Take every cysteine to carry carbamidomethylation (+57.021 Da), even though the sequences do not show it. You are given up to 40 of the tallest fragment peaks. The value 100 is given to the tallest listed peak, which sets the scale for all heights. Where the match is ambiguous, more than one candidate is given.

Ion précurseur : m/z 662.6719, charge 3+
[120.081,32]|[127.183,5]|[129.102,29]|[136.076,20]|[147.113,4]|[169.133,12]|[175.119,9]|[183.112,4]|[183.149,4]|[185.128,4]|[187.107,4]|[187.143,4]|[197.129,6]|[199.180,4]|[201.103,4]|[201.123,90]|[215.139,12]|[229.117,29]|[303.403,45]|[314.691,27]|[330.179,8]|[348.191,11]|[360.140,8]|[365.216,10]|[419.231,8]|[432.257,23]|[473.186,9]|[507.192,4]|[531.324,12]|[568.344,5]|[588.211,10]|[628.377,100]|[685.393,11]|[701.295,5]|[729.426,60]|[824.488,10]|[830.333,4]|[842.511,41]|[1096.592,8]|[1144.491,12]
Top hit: DIEDDIESNLLTPVGVTR
Match probability: 99%
Could also be: n/a
Elemental formula: C84H140N22O33
Mass error: -0.7 ppm
Matched intensity: 68%
Backbone bonds with an ion: 11 of 17
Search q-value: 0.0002
From protein: Dysferlin (DYSF, A0A2B4S6K7)
Residues: 345-362
Species: Stylophora pistillata
Observed mass: 1984.994 Da
Assignments: {"628.377": "y6+", "201.123": "a2+", "729.426": "y7+", "842.511": "y8+", "229.117": "b2+", "314.691": "y6++", "432.257": "y4+", "531.324": "y5+", "1144.491": "b10+", "169.133": "int PV-CO", "215.139": "int LT", "824.488": "y8-H2O+", "588.211": "b5+", "365.216": "y7++", "175.119": "y1+", "473.186": "b4+", "197.129": "int PV", "701.295": "b6+", "187.143": "int LT-CO", "830.333": "b7+"}

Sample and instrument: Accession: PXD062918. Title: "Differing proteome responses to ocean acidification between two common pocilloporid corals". Origin (species): Stylophora pistillata. Experimental condition: material: whole body tissue; treatment: seawater pCO2 ~480 ppm (control); time: 62 days; medium: seawater at 28 C; method: Q Exactive HF, label-free. Digestion was done with trypsin. Fragmentation by HCD.